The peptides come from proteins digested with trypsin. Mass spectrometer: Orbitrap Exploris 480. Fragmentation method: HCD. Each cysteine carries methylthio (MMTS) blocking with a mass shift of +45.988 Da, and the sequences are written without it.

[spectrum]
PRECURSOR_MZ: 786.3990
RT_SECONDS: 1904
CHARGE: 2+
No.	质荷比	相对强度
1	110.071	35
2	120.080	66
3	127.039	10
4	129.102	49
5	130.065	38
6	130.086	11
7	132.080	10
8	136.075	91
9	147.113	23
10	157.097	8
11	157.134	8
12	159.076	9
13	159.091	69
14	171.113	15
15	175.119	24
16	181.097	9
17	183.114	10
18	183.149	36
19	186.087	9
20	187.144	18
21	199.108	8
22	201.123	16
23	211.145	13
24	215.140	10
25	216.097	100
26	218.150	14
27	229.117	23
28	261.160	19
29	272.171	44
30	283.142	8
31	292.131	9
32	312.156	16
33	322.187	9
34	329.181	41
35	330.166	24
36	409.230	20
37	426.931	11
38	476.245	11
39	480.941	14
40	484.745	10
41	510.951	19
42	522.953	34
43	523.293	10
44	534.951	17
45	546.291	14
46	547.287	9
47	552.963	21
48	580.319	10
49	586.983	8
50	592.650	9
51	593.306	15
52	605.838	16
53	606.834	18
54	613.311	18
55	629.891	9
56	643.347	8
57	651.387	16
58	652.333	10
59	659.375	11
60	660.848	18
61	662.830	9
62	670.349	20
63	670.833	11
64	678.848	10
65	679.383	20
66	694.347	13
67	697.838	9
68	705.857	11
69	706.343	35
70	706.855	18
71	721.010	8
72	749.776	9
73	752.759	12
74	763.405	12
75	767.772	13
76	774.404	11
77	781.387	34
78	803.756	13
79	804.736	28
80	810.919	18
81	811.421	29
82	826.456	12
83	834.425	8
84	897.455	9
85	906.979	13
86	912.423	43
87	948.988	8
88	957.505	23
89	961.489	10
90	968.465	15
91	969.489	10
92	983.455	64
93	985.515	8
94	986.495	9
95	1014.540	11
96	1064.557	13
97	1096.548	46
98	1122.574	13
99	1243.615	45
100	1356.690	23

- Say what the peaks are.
  imm. F = 120.080 | y1 = 175.119 | b2 = 216.097 | b3-NH3 = 312.156 | y2 = 322.187 | b3 = 329.181 | b4 = 476.245 | y5 = 593.306 | y11-H2O^2 = 613.311 | b6-NH3 = 643.347 | y12-NH3^2 = 670.349 | y12^2 = 678.848 | y6 = 694.347 | y7 = 781.387 | y8 = 912.423 | b9-H2O = 961.489 | y9 = 983.455 | y10 = 1096.548 | y11 = 1243.615 | y12 = 1356.690

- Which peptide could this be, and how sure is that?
  * SQIFLAMSTAAEFR (99%)

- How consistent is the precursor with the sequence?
  Theoretical m/z = 786.3980, thus error = +1.3 ppm.

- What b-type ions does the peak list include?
  b2, b3 and b4.

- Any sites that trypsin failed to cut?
  No.

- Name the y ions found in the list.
  y1, y2, y5, y6, y7, y8, y9, y10, y11 and y12.